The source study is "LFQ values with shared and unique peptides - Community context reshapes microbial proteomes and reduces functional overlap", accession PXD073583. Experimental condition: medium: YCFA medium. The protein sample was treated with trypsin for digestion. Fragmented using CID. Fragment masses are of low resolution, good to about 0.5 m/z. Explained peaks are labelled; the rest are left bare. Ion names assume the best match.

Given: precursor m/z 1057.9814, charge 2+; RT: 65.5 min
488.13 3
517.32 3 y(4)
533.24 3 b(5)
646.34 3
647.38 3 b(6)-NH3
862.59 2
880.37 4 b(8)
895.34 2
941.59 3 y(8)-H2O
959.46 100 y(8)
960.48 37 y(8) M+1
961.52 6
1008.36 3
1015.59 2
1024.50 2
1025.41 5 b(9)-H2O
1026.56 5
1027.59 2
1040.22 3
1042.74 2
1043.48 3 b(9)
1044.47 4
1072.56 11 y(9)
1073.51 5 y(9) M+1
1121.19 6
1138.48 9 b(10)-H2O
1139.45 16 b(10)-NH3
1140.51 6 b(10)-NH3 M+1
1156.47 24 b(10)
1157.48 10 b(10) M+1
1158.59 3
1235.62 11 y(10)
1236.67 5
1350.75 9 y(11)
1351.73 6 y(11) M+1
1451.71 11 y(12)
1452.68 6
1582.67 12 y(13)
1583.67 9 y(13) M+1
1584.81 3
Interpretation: FNDGVMTDYIPTDEELQK
How sure: 0.99
PTMs: none; Chemical formula: C92H139N21O34S; Calculated monoisotopic mass: 2113.9514 Da; Precursor mass error: -1.5 ppm; Source protein: Tryptophan synthase beta chain (trpB, A0A1M5W8N4); Residues: 432-449; Observed mass: 2113.948 Da; Order not shown by the fragments: F1-V5, P11-E14, E15-K18